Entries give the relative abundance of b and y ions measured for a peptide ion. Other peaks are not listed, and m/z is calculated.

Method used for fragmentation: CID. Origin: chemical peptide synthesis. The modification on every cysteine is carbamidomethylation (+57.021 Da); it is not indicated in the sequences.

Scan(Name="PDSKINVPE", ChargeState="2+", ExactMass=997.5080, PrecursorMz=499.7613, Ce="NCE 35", m_z=np.array([148.060,213.087,245.113,300.119,344.182,377.708,426.235,428.214,451.235,458.225,541.298,655.341,699.404,754.409,786.436,851.462,901.463]), intensity=np.array([1,4,77,1,5,2,11,6,3,2,5,6,2,100,12,2,5]), annotation=["y1","b2","y2","b3","y3","b7^2","b8^2","b4","y8^2","y4","b5","b6","y6","b7","y7","b8","y8"])

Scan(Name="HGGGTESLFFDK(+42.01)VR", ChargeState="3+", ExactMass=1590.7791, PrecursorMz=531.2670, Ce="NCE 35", m_z=np.array([175.119,222.650,270.114,274.187,313.630,353.698,370.172,410.178,427.232,443.706,444.293,483.774,517.241,539.221,559.320,574.754,626.253,659.807,706.388,709.341,727.867,739.337,853.457,886.405,1033.474]), intensity=np.array([18,2,1,16,2,32,26,3,53,69,25,4,49,2,49,5,13,36,84,100,1,66,44,26,1]), annotation=["y1","y3^2","b6^2","y2","b7^2","y5^2","b8^2","b5","y6^2","b9^2","y3","y7^2","b10^2","b6","y4","b11^2","b7","b12^2","y5","b13^2","y13^2","b8","y6","b9","b10"])

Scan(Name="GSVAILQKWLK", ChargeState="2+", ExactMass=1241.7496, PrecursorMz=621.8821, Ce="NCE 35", m_z=np.array([244.129,260.197,315.166,399.248,408.261,428.250,446.276,464.803,492.287,500.321,541.334,548.829,549.855,574.371,593.371,669.393,702.430,797.488,815.514,928.598,983.567,999.635,1096.651,1098.703]), intensity=np.array([10,9,22,1,5,15,36,14,4,44,9,4,16,25,81,14,41,14,100,46,24,30,35,2]), annotation=["b3","y2","b4","b8^2","y6^2","b5","y3","y7^2","b9^2","y8^2","b6","b10^2","y9^2","y4","y10^2","b7","y5","b8","y6","y7","b9","y8","b10","y9"])

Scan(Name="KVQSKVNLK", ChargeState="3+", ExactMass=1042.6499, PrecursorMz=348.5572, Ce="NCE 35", m_z=np.array([130.602,147.113,228.171,237.158,260.197,335.716,374.240,408.751,443.261,449.279,458.285,473.308,688.435]), intensity=np.array([6,8,4,4,4,6,8,12,100,22,58,14,2]), annotation=["y2^2","y1","b2","y4^2","y2","b6^2","y3","y7^2","b4","b8^2","y8^2","y4","y6"])

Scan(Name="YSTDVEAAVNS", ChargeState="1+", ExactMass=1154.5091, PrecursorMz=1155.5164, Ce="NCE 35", m_z=np.array([467.177,566.246,590.278,689.346,695.288,766.325,804.373,837.362,936.431,1050.474]), intensity=np.array([2,3,5,2,10,11,2,48,100,63]), annotation=["b4","b5","y6","y7","b6","b7","y8","b8","b9","b10"])

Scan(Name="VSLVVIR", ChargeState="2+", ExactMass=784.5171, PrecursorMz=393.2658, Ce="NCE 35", m_z=np.array([175.119,187.108,288.203,300.192,343.732,387.271,399.260,486.340,498.329,599.424,611.413,686.456]), intensity=np.array([20,32,20,44,4,100,7,49,9,81,5,15]), annotation=["y1","b2","y2","b3","y6^2","y3","b4","y4","b5","y5","b6","y6"])

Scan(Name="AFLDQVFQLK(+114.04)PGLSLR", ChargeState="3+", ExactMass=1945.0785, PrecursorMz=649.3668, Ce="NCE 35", m_z=np.array([219.113,288.203,321.700,332.197,375.235,442.769,447.224,488.319,499.311,545.341,563.341,575.282,636.875,642.393,674.351,686.409,750.438,786.433,807.952,821.419,864.494,884.531,949.478,1062.562,1304.700]), intensity=np.array([6,1,24,3,4,32,3,3,14,8,7,6,21,100,8,6,5,2,21,6,69,2,7,12,5]), annotation=["b2","y2","y6^2","b3","y3","y7^2","b4","y4","y8^2","y5","y9^2","b5","y10^2","y6","b6","y11^2","y12^2","b13^2","y13^2","b7","y14^2","y7","b8","b9","b10"])

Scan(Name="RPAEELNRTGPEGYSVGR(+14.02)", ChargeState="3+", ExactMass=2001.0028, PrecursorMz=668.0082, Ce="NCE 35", m_z=np.array([189.135,227.624,246.156,254.161,292.145,298.164,325.198,345.224,405.709,432.257,439.722,454.241,468.233,483.759,518.757,534.283,562.794,583.283,595.320,596.807,611.320,652.341,653.829,675.842,696.367,704.352,710.371,774.892,781.384,785.884,810.410,829.400,839.413,874.932,878.437,907.445,923.458,935.458,1036.506]), intensity=np.array([1,2,3,5,1,1,2,3,1,6,6,10,3,13,2,4,6,13,6,5,7,53,28,14,5,3,32,20,5,5,7,10,13,19,18,36,100,18,13]), annotation=["y1","b4^2","y2","b2","b5^2","y5^2","b3","y3","b7^2","y4","y8^2","b4","y9^2","b8^2","y10^2","b9^2","b10^2","b5","y5","y11^2","b11^2","y6","y12^2","b12^2","b6","b13^2","y13^2","y14^2","y7","b14^2","b7","b15^2","y15^2","y16^2","y8","b17^2","y17^2","y9","y10"])

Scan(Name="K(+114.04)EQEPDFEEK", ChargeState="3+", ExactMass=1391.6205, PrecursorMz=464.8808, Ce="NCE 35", m_z=np.array([250.627,276.155,315.148,363.674,372.188,382.677,405.198,421.188,447.198,494.722,500.246,511.227,552.266,559.243,623.765,629.289,667.293,764.346,893.389]), intensity=np.array([2,7,22,5,9,100,4,7,8,3,9,3,12,2,2,39,6,31,1]), annotation=["b3^2","y2","b4^2","b5^2","b2","y6^2","y3","b6^2","y7^2","b7^2","b3","y8^2","y4","b8^2","b9^2","b4","y5","y6","y7"])

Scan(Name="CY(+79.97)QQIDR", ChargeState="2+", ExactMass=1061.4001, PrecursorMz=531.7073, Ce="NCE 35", m_z=np.array([175.119,290.146,403.230,404.068,451.692,659.347,660.185,773.269,888.296,902.377]), intensity=np.array([29,100,54,61,3,69,48,30,20,7]), annotation=["y1","y2","y3","b2","y6^2","y5","b4","b5","b6","y6"])

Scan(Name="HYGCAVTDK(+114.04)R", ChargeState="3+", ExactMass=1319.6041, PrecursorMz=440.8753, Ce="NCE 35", m_z=np.array([175.119,209.132,259.594,266.646,295.113,301.130,317.169,344.647,358.151,366.704,395.171,417.257,510.748,518.182,532.284,573.753,589.219,592.280,633.331,688.287,732.400,789.335,904.362]), intensity=np.array([3,27,5,2,17,3,35,16,3,9,25,15,2,11,22,1,77,4,100,21,4,1,13]), annotation=["y1","y2^2","b4^2","y3^2","b5^2","b2","y4^2","b6^2","b3","y5^2","b7^2","y2","y8^2","b4","y3","b9^2","b5","y9^2","y4","b6","y5","b7","b8"])

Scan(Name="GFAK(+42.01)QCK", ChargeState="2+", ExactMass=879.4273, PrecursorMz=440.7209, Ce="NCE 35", m_z=np.array([147.113,205.097,276.134,287.653,303.157,307.143,338.676,367.668,412.210,435.202,446.240,574.298,605.308,676.345,734.329]), intensity=np.array([6,35,16,1,2,16,62,1,10,26,4,8,42,100,13]), annotation=["y1","b2","b3","b5^2","y4^2","y2","y5^2","b6^2","y6^2","y3","b4","b5","y4","y5","b6"])